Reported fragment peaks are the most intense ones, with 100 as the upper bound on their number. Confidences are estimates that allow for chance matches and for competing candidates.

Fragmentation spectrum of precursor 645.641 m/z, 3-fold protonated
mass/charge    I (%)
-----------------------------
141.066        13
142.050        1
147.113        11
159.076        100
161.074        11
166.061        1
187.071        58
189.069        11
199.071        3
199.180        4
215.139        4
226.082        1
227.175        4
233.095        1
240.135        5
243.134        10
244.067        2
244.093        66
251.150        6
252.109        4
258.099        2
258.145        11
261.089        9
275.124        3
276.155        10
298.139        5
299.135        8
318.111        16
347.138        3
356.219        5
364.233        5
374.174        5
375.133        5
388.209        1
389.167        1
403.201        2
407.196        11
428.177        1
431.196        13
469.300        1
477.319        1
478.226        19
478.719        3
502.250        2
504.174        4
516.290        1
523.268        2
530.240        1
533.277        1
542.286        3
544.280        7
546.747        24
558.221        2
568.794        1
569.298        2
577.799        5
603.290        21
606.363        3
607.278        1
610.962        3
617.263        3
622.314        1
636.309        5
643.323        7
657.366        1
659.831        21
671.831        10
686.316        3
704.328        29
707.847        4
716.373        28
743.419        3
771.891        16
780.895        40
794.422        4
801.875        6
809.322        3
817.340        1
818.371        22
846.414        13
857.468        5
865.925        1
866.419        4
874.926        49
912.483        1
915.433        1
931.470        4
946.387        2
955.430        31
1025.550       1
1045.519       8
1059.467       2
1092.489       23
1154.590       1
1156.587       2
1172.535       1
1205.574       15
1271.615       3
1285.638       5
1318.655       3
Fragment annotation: 147.113 -> y1, 159.076 -> a2, 161.074 -> internal GM-CO, 187.071 -> b2, 189.069 -> internal GM, 199.180 -> internal LI-CO, 215.139 -> internal EL-CO, 226.082 -> b3-H2O, 227.175 -> internal LI, 233.095 -> internal ME-CO, 243.134 -> internal EL, 244.093 -> b3, 251.150 -> internal IH, 252.109 -> internal HN, 258.145 -> y2-H2O, 261.089 -> internal ME, 275.124 -> internal HH, 276.155 -> y2, 298.139 -> internal PEA, 318.111 -> internal GME, 347.138 -> a4, 356.219 -> internal ELI, 364.233 -> internal IIH, 374.174 -> internal MEL, 375.133 -> b4, 388.209 -> internal IHH, 389.167 -> internal HHN, 407.196 -> y3, 431.196 -> internal GMEL, 469.300 -> internal ELII, 477.319 -> internal LIIH, 502.250 -> internal IHHN, 504.174 -> b5, 546.747 -> y9++, 558.221 -> internal PEAME, 603.290 -> y10++, 607.278 -> y5, 617.263 -> b6, 659.831 -> y11++, 686.316 -> y6-H2O, 704.328 -> y6, 716.373 -> y12++, 771.891 -> y13-H2O++, 780.895 -> y13++, 818.371 -> y7, 846.414 -> y14++, 865.925 -> y15-H2O++, 866.419 -> y15-NH3++, 874.926 -> y15++, 955.430 -> y8, 1092.489 -> y9, 1205.574 -> y10, 1318.655 -> y11
Candidate peptides:
- DAGMELIIHHNPEAMEK [firm, 99%]
PTMs: none
Theoretical neutral mass: 1933.9026 Da
Intensity explained: 81%
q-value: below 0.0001
Order not fixed by the main ion series: D1-A2, E13-A14

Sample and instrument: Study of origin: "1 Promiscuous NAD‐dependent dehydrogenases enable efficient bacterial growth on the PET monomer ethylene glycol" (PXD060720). The origin of the sample is Paracoccus denitrificans SD1. Sample conditions: material: cells. Digestion was done with trypsin. Instrument: Orbitrap Exploris 480, HCD.